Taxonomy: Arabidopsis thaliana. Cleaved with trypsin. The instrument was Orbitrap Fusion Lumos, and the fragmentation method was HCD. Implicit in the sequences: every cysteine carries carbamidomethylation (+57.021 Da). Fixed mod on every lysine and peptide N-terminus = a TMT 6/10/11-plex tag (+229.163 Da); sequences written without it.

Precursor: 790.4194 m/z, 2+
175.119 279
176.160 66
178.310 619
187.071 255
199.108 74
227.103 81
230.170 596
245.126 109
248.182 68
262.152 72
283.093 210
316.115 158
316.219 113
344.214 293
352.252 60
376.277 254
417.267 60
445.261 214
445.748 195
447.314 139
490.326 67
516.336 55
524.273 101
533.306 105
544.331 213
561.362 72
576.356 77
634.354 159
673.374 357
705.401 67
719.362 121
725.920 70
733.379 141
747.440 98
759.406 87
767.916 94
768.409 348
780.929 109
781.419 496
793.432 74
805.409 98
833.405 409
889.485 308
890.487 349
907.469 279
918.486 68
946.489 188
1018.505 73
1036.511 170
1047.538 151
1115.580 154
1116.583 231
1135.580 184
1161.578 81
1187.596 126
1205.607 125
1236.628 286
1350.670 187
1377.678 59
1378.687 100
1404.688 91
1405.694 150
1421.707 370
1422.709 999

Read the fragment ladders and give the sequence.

Precursor neutral mass is 1578.824 Da (m/z 790.4194, charge state 2+).

Here is the y series, read from the C-terminus and starting from water plus a proton (19.018):
y1 175.119: +156.101 = R
y2 262.152: +87.033 = S
y? 533.306: +271.154 = a gap, not read here
y? 634.354: +101.048 = T
y? 747.440: +113.086 = L/I
y? 907.469: +160.029 = C(+57.02)
y? 1036.511: +129.042 = E
y? 1135.580: +99.069 = V
y? 1236.628: +101.048 = T
Intact peptide (MH+) less the final y ion: 343.20 = N with the terminal +229.16

b series, N-terminal end first, starting from the mass of a proton (1.007):
b1 344.214: +343.207 = N with the terminal +229.16
b2 445.261: +101.047 = T
b3 544.331: +99.070 = V
b4 673.374: +129.043 = E
b5 833.405: +160.031 = C(+57.02)
b6 946.489: +113.084 = L/I
b7 1047.538: +101.049 = T
b9 1205.607: +158.069 = a gap that may be A + S, or G + T (this step gives no order)
From the last b ion to the whole peptide (MH+, less water): 356.21 = a gap, not read here

Joining the ladders at b 1205.607 and y 262.152: 113.08 = L/I

That gives NTVECLT[158.069 Da]LSR; these steps do not settle the rest. Read L as L or I.

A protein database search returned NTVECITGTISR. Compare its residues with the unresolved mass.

158.069 = GT (calculated 158.069)
Calculated mass 1578.824 Da; observed 1578.824 Da.

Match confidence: high
Peak annotations:
| m/z | ion |
|---|---|
| 175.119 | y1 |
| 262.152 | y2 |
| 533.306 | y5 |
| 634.354 | y6 |
| 747.440 | y7 |
| 907.469 | y8 |
| 1036.511 | y9 |
| 1135.580 | y10 |
| 1236.628 | y11 |
| 344.214 | b1 |
| 445.261 | b2 |
| 544.331 | b3 |
| 673.374 | b4 |
| 833.405 | b5 |
| 946.489 | b6 |
| 1047.538 | b7 |
| 1205.607 | b9 |
| 245.126 | y2-17 |
| 1018.505 | y9-18 |
| 1187.596 | b9-18 |
| 316.219 | a1 |
| 417.267 | a2 |
| 516.336 | a3 |
| 805.409 | a5 |
| 781.419 | precursor-18^2 |
| 230.170 | intact tag |